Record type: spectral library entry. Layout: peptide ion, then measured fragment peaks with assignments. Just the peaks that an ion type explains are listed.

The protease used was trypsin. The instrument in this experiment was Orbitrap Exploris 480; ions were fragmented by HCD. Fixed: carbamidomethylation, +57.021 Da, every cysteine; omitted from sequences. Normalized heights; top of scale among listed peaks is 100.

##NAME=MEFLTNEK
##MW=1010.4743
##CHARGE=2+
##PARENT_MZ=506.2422
102.0549 14 (imm E)
104.0529 100 (imm M)
120.0809 46 (imm F)
129.1022 40 (y1-H2O)
130.0866 10 (y1-NH3)
147.1126 21 (y1)
233.0938 51 (a2)
261.0909 33 (b2)
390.2010 12 (y3)
491.2464 28 (y4)
604.3301 18 (y5)
751.3986 47 (y6)
863.4066 7 (y7-NH3)
$$$$
Match confidence: 0.99

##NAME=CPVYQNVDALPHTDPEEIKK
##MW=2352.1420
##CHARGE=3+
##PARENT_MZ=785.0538
129.1021 86 (y1-H2O)
130.0864 9 (y1-NH3)
133.0430 15 (a1)
136.0757 19 (imm Y)
147.1126 23 (y1)
169.1331 9 (int PV-CO)
197.1285 7 (int PV)
230.0954 12 (a2)
235.1192 19 (int PH)
258.0901 20 (b2)
275.2075 22 (y2)
292.1292 9 (int YQ)
357.1588 100 (b3)
388.2910 10 (y3)
451.1933 17 (int PHTD)
492.2271 8 (a4)
520.2223 21 (b4)
548.7843 13 (y9²⁺)
588.3043 17 (y10-H2O²⁺)
597.3115 76 (y10²⁺)
620.2839 8 (a5)
648.2861 15 (b5)
689.3741 15 (y12²⁺)
731.7104 24 (y19³⁺)
743.4296 63 (y6)
746.8834 11 (y13²⁺)
762.3248 12 (b6)
779.0577 27 (parent-H2O³⁺)
779.3853 51 (parent-NH3³⁺)
796.4174 9 (y14²⁺)
805.8654 11 (b14²⁺)
853.4414 27 (y15²⁺)
858.4531 11 (y7)
908.4655 6 (y16-H2O²⁺)
908.9565 18 (y16-NH3²⁺)
917.4707 20 (y16²⁺)
959.5105 26 (y8)
976.4190 15 (b8)
983.4352 15 (b17²⁺)
990.4802 7 (y17-NH3²⁺)
999.0026 50 (y17²⁺)
1030.4315 7 (b9-NH3)
1096.5632 13 (y9)
1160.5393 15 (b10)
1193.6166 75 (y10)
1492.7610 7 (y13)
$$$$
Match confidence: 0.99